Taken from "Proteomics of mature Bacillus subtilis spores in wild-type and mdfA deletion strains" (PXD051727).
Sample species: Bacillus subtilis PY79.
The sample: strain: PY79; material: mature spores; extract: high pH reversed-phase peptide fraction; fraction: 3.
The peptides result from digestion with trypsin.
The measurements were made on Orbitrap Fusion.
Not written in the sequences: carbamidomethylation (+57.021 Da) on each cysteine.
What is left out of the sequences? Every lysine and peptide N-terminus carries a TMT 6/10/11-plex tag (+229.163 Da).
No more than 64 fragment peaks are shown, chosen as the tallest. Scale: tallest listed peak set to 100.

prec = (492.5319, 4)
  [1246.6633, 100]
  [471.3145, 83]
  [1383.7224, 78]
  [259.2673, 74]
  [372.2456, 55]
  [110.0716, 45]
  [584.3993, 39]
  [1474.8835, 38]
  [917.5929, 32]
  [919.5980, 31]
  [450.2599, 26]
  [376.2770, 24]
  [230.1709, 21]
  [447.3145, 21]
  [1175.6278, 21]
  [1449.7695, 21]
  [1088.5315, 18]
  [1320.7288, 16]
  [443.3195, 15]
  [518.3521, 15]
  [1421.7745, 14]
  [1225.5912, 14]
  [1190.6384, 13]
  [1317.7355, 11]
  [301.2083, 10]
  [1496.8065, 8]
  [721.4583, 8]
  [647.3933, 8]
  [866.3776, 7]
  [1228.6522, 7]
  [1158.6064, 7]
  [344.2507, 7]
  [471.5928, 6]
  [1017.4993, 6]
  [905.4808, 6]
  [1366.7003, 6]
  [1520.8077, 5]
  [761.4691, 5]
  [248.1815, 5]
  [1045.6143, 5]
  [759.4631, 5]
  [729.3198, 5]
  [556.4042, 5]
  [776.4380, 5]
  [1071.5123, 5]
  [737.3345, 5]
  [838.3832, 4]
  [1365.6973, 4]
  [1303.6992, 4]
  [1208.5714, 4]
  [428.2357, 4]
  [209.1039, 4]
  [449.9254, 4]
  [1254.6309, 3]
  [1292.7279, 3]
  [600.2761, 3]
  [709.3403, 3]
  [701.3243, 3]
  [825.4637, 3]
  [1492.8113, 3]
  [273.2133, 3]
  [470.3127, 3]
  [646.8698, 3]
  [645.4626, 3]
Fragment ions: 376.2770 [y1+] | 447.3145 [y2+] | 518.3521 [y3+] | 647.3933 [y4+] | 776.4380 [y5+] | 905.4808 [y6+] | 1175.6278 [y8+] | 1246.6633 [y9+] | 1383.7224 [y10+] | 1496.8065 [y11+] | 301.2083 [b1+] | 372.2456 [b2+] | 471.3145 [b3+] | 584.3993 [b4+] | 721.4583 [b5+] | 1320.7288 [b10+] | 1449.7695 [b11+] | 1520.8077 [b12+] | 1158.6064 [y8-NH3+] | 1228.6522 [y9-H2O+] | 1366.7003 [y10-NH3+] | 1045.6143 [b8-NH3+] | 1303.6992 [b10-NH3+] | 273.2133 [a1+] | 344.2507 [a2+] | 443.3195 [a3+] | 556.4042 [a4+] | 1292.7279 [a10+] | 1421.7745 [a11+] | 1492.8113 [a12+] | 209.1039 [HA internal] | 110.0716 [imm(H)] | 230.1709 [tag ion]
Best candidate: AAVIHANREEEAAK (prob. 99%)
PTMs: only the fixed ones
Calculated mass: 1966.1002 Da
Precursor error: -0.8 ppm
Intensity explained: 66%
Protein match: Protein DegV (degV, P32436)
Position in protein: 229-242
Taxon: Bacillus subtilis
Measured neutral mass: 1966.098 Da